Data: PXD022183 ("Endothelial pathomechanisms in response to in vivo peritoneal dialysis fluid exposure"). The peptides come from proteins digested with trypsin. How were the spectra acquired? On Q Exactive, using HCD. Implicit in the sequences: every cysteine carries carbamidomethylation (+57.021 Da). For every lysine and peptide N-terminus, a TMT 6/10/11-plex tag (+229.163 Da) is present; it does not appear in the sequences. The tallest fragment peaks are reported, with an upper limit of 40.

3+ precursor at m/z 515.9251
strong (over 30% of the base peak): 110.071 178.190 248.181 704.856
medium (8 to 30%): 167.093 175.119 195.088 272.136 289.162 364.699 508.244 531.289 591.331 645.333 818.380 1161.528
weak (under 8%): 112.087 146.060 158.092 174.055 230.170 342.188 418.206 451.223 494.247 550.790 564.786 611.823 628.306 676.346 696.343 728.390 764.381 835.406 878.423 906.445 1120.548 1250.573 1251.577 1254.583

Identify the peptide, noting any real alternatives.
HGESAW[+3.9949]NLENR, probable

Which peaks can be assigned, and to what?
H immonium (110.071), y2 (289.162), y1 (175.119), y10-H2O (1161.528), y5 (645.333), y2-NH3 (272.136), y4 (531.289), y6-NH3 (818.380), b7++ (508.244), y3 (418.206), cleaved tag (230.170), y1-NH3 (158.092), y6 (835.406), b6++ (451.223), b8++ (564.786), R-NH3 immonium (112.087), y7 (906.445), y5-NH3 (628.306)

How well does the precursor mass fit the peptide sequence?
The m/z calculates to 515.9251, so the error is 0.0 ppm.

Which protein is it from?
Phosphoglycerate mutase 1 (PGAM1, P18669), residues 11 to 21.

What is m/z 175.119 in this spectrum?
The peak at m/z 175.119 comes from y1, that is, the last residue (R), charge 1+.